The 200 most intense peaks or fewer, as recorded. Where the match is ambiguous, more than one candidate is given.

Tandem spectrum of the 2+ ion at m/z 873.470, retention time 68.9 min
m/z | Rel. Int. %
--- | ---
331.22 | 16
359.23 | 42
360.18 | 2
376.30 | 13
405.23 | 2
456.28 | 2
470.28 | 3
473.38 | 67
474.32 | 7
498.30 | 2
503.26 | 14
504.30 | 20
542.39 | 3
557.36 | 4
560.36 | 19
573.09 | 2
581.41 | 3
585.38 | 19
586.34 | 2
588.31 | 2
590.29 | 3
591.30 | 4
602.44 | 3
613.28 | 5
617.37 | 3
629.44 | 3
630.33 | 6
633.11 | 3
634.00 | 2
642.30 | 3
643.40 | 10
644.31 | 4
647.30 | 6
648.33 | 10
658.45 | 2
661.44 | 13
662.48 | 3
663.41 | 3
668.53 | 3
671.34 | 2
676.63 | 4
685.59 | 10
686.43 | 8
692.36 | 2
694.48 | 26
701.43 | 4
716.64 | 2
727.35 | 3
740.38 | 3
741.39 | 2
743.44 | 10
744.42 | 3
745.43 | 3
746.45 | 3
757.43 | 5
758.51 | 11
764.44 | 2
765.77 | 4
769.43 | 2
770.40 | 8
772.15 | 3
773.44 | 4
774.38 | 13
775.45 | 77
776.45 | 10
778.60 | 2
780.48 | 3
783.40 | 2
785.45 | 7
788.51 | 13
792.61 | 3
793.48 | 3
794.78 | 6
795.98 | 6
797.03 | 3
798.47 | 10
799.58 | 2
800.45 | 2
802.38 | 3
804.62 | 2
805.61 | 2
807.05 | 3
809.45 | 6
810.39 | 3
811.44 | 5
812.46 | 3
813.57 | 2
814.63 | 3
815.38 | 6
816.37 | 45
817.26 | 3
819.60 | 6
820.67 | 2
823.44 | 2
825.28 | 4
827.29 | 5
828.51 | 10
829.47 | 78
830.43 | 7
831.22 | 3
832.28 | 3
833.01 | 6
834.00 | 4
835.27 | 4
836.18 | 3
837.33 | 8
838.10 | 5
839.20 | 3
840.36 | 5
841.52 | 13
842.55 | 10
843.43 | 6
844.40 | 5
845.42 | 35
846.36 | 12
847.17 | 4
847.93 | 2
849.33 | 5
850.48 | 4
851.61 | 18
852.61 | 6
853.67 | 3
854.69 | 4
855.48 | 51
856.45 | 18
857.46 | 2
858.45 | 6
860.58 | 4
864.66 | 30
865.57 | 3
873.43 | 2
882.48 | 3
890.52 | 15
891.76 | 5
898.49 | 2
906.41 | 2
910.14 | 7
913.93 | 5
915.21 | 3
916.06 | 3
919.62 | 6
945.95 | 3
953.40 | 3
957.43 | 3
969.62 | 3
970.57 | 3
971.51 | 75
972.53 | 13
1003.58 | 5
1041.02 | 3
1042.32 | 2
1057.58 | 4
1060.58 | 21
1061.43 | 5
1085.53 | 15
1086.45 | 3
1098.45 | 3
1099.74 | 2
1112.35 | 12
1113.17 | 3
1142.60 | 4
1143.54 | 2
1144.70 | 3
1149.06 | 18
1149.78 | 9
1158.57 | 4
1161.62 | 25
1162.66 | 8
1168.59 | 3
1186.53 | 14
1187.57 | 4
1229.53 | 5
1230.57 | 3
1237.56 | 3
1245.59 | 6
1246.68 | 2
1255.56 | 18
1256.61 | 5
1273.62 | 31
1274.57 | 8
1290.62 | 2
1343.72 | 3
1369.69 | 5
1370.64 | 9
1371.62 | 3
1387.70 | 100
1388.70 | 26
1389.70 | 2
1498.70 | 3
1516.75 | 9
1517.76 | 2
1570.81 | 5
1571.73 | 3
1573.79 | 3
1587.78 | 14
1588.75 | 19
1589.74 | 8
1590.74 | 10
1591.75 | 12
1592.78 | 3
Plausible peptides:
1) (tmt)-EPETGLDNTSPK(tmt) | secure
Modified residues: a TMT 6/10/11-plex tag on the N-terminus and a TMT 6/10/11-plex tag on K12 | Calculated monoisotopic mass: 1744.9249 Da | Bond coverage: 11 of 11 | Protein: Cyclin-G-associated kinase (Gak, Q99KY4) | Residues: 800-811 | Organism: Mus musculus
Fragment matches:
331.22	a1
359.23	b1
360.18	b1 M+1
376.30	y1
473.38	y2
474.32	y2 M+1
542.39	y3-H2O
557.36	a3
560.36	y3
585.38	b3
586.34	b3 M+1
643.40	y4-H2O
661.44	y4
662.48	y4 M+1
694.48	y11 2+
743.44	b5
744.42	b5 M+1
757.43	y5-H2O
758.51	y5-NH3
775.45	y5
776.45	y5 M+1
828.51	a6
864.66	parent-H2O 2+
890.52	y6
971.51	b7
972.53	b7 M+1
1003.58	y7
1060.58	y8
1061.43	y8 M+1
1085.53	b8
1086.45	b8 M+1
1161.62	y9
1162.66	y9 M+1
1168.59	b9-H2O
1186.53	b9
1187.57	b9 M+1
1255.56	b10-H2O
1273.62	b10
1274.57	b10 M+1
1290.62	y10
1369.69	y11-H2O
1370.64	b11
1371.62	b11 M+1
1387.70	y11
1388.70	y11 M+1

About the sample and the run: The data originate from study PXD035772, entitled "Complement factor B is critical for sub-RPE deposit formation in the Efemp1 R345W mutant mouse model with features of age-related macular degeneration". The material is from Mus musculus. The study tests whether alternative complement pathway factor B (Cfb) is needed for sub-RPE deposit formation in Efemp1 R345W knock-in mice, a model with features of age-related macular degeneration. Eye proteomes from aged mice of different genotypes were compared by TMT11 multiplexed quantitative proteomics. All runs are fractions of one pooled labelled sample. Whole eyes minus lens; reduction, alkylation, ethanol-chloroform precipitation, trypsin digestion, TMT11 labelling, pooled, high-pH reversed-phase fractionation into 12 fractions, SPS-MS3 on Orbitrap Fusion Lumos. Protease: trypsin. Note that the data were acquired on Orbitrap Fusion Lumos with CID fragmentation. Fragment masses are of low resolution, good to about 0.5 m/z.